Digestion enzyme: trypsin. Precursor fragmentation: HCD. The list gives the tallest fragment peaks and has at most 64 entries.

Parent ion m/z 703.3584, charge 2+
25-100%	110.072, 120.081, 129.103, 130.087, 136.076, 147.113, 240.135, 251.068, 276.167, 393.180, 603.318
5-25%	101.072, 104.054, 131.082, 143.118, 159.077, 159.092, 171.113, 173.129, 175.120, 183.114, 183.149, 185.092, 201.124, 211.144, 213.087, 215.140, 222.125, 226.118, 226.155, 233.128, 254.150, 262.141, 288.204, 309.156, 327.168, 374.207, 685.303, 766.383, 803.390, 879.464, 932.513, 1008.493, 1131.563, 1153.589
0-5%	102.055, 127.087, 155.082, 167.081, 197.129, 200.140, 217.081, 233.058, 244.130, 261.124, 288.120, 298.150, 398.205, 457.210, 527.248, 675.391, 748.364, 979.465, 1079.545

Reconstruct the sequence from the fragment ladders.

The precursor is at m/z 703.3584, its charge is 2+, and its neutral mass is 1404.702 Da.

y-ion series, C-terminus onward, starting at 19.018 (water plus a proton):
y1 147.113: +128.095 = K
y2 262.141: +115.028 = D
y3 393.180: +131.039 = M
y5 603.318: +210.138 = a gap that fits L/I + P (order open)
y6 766.383: +163.065 = Y
y7 879.464: +113.081 = L/I
y9 1079.545: +200.081 = a gap that fits A + E (order open)
From the last y ion to the whole peptide (MH+): 326.16 = an unassigned stretch

b fragments, read from the N-terminus, starting with one proton (1.007):
b ion 240.135: +239.128 = an unassigned stretch
b ion 327.168: +87.033 = S
b ion 398.205: +71.037 = A
b ion 527.248: +129.043 = E
b ion 803.390: +276.142 = a gap that fits L/I + Y (order open)

The steps fix [gap 239.128]SAELY[gap 210.138]MDK, where a mass stands for residues that they leave open. Any L could be I.

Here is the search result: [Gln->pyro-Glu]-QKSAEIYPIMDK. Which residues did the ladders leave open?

239.128: [Gln->pyro-Glu]-QK, 239.127 by calculation
210.138: PI, 210.137 by calculation
Peptide mass: 1404.696 Da (calculated).

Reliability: high
Annotated peaks:
y1+: 147.113
y2+: 262.141
y3+: 393.180
y5+: 603.318
y6+: 766.383
y7+: 879.464
y9+: 1079.545
b2+: 240.135
b3+: 327.168
b4+: 398.205
b5+: 527.248
b7+: 803.390
y1-H2O+: 129.103
y1-NH3+: 130.087
y2-H2O+: 244.130
y6-H2O+: 748.364
b2-H2O+: 222.125
b3-H2O+: 309.156
int(SAE): 288.120
int(IYP): 374.207
int(PIMD): 457.210
Q immonium: 101.072
E immonium: 102.055
M immonium: 104.054
Y immonium: 136.076